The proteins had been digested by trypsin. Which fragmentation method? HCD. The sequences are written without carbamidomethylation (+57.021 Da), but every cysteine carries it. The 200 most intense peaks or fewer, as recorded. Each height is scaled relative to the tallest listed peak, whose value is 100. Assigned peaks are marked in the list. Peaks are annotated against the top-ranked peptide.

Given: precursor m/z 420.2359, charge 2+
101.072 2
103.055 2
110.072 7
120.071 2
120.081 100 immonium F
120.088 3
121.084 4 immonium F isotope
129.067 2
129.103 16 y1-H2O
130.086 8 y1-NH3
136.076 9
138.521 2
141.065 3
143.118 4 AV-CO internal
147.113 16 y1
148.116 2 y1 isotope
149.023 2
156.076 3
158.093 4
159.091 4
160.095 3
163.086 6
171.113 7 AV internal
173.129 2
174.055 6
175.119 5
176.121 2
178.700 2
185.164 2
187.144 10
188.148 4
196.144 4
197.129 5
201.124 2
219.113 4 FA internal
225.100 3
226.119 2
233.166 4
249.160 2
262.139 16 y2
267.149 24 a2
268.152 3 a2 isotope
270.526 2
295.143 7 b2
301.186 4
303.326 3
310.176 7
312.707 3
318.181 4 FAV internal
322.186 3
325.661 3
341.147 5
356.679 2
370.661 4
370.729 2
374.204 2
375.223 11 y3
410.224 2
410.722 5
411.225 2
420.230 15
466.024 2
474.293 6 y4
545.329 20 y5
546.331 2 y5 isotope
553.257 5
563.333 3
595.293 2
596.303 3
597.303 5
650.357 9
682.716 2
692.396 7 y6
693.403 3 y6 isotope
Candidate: FFAVIDK [99%]
Modifications: none
Chemical formula: C42H62N8O10
Monoisotopic mass: 838.4589 Da
Precursor error: -2.0 ppm
Cleavages seen: 6 of 6
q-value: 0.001
Neutral mass: 838.457 Da